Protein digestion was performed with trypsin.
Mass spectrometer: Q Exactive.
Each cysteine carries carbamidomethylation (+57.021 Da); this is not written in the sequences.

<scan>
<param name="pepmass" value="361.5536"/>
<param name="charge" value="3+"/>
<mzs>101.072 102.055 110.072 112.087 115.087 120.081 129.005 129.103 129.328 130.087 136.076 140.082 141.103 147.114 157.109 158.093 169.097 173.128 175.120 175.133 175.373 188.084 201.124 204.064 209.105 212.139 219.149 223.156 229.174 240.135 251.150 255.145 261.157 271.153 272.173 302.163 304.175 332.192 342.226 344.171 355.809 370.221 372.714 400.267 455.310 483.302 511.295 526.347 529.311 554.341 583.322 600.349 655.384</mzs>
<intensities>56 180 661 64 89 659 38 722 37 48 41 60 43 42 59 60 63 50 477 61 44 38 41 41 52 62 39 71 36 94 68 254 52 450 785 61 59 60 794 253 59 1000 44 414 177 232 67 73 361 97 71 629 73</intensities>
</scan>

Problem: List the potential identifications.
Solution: RNVLAEKPR (0.99)

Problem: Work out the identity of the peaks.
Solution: immonium E 102.055; immonium R-17 112.087; y1-18 157.109; y1-17 158.093; y1 175.120; y2-17 255.145; b2 271.153; y2 272.173; a3 342.226; b3 370.221; y3 400.267; a4 455.310; b4 483.302; y4-18 511.295; a5 526.347; y4 529.311; b5 554.341; y5-17 583.322; y5 600.349